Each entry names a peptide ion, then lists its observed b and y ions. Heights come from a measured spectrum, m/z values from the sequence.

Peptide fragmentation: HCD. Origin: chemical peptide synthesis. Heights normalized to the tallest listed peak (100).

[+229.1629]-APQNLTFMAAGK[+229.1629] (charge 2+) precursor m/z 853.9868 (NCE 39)
301.207	100	b1
376.276	23	y1
398.260	6	b2
433.297	45	y2
504.334	39	y3
526.319	13	b3
575.371	41	y4
640.362	25	b4
655.360	1	y10^2+
703.887	5	y11^2+
706.412	32	y5
753.446	15	b5
853.480	35	y6
854.493	73	b6
954.528	30	y7
1001.562	11	b7
1067.612	9	y8
1132.602	9	b8
1181.655	9	y9
1203.639	7	b9
1274.677	5	b10
1309.714	2	y10
1331.698	2	b11
1406.766	21	y11

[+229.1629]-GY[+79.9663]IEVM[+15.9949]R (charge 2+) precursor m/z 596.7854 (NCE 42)
175.119	100	y1
287.192	17	b1
322.154	2	y2
421.223	3	y3
530.221	37	b2
643.305	31	b3
772.348	68	b4
871.416	17	b5

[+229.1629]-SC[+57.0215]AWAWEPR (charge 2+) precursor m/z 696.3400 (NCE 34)
175.119	14	y1
272.172	100	y2
317.202	7	b1
401.214	2	y3
477.233	7	b2
548.270	13	b3
587.294	2	y4
658.331	4	y5
734.349	18	b4
805.386	32	b5
844.410	5	y6
915.447	3	y7
991.466	13	b6
1075.478	5	y8
1120.508	24	b7

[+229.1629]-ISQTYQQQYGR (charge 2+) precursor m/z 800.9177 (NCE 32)
175.119	28	y1
232.140	11	y2
343.254	61	b1
395.204	10	y3
430.286	20	b2
523.262	7	y4
558.345	21	b3
651.321	14	y5
659.393	32	b4
779.379	21	y6
822.456	30	b5
942.443	19	y7
950.514	29	b6
1043.490	20	y8
1078.573	17	b7
1171.549	16	y9
1206.632	14	b8
1258.581	100	y10
1369.695	6	b9
1426.716	16	b10

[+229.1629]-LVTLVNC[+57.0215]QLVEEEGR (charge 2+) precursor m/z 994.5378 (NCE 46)
175.119	28	y1
232.140	40	y2
343.254	100	b1
361.183	18	y3
442.323	52	b2
490.226	14	y4
543.370	55	b3
619.268	5	y5
656.454	33	b4
718.337	5	y6
755.523	15	b5
831.421	3	y7
869.566	6	b6
959.479	1	y8
1119.510	1	y9
1233.553	1	y10

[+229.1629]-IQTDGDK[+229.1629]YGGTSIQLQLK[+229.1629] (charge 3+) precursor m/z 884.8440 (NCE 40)
343.254	86	b1
376.276	100	y1
471.313	63	b2
489.360	56	y2
572.361	13	b3
608.851	15	b7^2+
617.418	39	y3
687.387	67	b4
690.382	16	b8^2+
718.893	5	b9^2+
730.502	31	y4
744.409	9	b5
747.404	8	b10^2+
797.927	18	b11^2+
858.561	24	y5
859.436	61	b6
897.548	16	y12^2+
897.986	13	b13^2+
962.015	25	b14^2+
971.645	5	y6
983.572	9	y14^2+
1018.557	5	b15^2+
1058.677	7	y7
1082.586	5	b16^2+
1091.610	6	y16^2+
1159.725	6	y8
1216.694	6	b7
1273.768	12	y10
1436.779	7	b9

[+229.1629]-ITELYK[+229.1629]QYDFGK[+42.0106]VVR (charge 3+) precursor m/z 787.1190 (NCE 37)
175.119	47	y1
274.187	6	y2
343.254	34	b1
373.256	4	y3
444.302	10	b2
573.345	32	b3
600.383	10	y5
603.879	18	b6^2+
667.908	14	b7^2+
686.429	20	b4
747.451	100	y6
749.440	12	b8^2+
755.933	15	y10^2+
806.953	71	b9^2+
837.464	13	y11^2+
849.492	12	b5
862.478	18	y7
880.487	11	b10^2+
894.006	11	y12^2+
908.998	7	b11^2+
958.528	7	y13^2+
994.051	30	b12^2+
1009.051	35	y14^2+
1025.542	11	y8
1093.119	18	b14^2+
1153.600	16	y9